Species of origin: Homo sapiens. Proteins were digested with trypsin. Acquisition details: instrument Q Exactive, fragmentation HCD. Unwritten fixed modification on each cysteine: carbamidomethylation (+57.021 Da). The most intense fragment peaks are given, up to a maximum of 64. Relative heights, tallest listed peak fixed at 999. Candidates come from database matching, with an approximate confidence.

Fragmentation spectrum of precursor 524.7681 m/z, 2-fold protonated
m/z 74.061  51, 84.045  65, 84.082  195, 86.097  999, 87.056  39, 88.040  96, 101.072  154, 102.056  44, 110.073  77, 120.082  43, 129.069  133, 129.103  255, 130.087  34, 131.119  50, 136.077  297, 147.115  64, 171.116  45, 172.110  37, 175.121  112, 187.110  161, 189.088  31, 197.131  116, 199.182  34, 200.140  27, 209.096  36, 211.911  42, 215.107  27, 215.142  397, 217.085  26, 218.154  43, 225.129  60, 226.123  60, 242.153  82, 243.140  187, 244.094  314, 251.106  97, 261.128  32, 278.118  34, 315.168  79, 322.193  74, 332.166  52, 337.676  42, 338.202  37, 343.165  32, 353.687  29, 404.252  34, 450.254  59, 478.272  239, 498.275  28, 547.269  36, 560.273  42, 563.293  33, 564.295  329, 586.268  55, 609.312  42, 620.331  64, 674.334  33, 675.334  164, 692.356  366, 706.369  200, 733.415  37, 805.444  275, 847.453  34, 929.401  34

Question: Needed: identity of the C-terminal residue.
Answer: The residue is lysine (K).

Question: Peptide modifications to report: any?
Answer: No, none.

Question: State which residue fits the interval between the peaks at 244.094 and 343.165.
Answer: The residue matching the gap of 99.071 is valine (V), residue mass 99.068.

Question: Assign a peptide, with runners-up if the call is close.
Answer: GADVPMPYAK - 0.99

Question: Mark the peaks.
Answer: imm(K-NH3) 84.082, imm(D) 88.040, a2 101.072, b2 129.069, y1-H2O 129.103, y1-NH3 130.087, imm(Y) 136.077, y1 147.115, y2-H2O 200.140, y2 218.154, b3 244.094, a4 315.168, int. PYA 332.166, b4 343.165, y6^2 353.687, y4 478.272, y5 609.312, y6 706.369, y7 805.444

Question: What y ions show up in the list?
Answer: y1, y2, y4, y5, y6 and y7.

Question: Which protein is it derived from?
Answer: Pyruvate dehydrogenase E1 component subunit beta, mitochondrial (PDHB, P11177), residues 327 to 336.

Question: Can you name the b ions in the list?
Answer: b2, b3 and b4.

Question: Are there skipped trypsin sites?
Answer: The peptide contains none.